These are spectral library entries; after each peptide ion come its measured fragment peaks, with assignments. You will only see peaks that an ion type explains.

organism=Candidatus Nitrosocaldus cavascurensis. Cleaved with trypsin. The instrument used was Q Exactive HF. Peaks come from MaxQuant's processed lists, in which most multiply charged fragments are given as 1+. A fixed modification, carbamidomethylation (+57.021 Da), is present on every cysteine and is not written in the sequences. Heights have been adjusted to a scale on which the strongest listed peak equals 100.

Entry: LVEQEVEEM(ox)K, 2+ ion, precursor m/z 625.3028
102.06: 5% = immonium E
129.10: 14% = y1-H2O
147.11: 6% = y1
185.16: 100% = a2
201.12: 4% = int VE-CO
213.16: 45% = b2
229.12: 9% = int VE
230.15: 3% = y2-CH4SO
240.10: 17% = int EQ-H2O
258.11: 9% = int EQ
294.15: 14% = y2
342.20: 6% = b3
357.18: 5% = int VEQ
405.18: 11% = y3-H2O
423.19: 8% = y3
488.23: 10% = y4-CH4SO
534.22: 8% = y4-H2O
552.23: 23% = y4
587.30: 5% = y5-CH4SO
651.30: 17% = y5
716.35: 6% = y6-CH4SO
762.33: 4% = y6-H2O
780.34: 20% = y6
844.40: 6% = y7-CH4SO
891.38: 8% = y7-NH3
908.40: 8% = y7
973.45: 28% = y8-CH4SO
1019.43: 10% = y8-H2O
1037.45: 34% = y8
1072.51: 3% = y9-CH4SO
Probability correct: 99%

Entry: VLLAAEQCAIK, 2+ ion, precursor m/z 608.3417
84.08: 10% = immonium K-NH3
86.10: 100% = immonium L/I
101.07: 4% = immonium Q
102.06: 3% = immonium E
129.10: 18% = y1-H2O
130.09: 6% = y1-NH3
147.11: 15% = y1
157.13: 13% = int LA-CO
185.13: 18% = int LA
185.16: 93% = a2
199.18: 8% = int LL-CO
201.09: 5% = int AE
213.16: 99% = b2
227.18: 7% = int LL
260.20: 6% = y2
326.24: 20% = b3
331.23: 5% = y3
400.18: 4% = int AAEQ
491.26: 10% = y4
619.32: 18% = y5
748.36: 20% = y6
819.40: 70% = y7
890.44: 98% = y8
1003.52: 67% = y9
Probability correct: 99%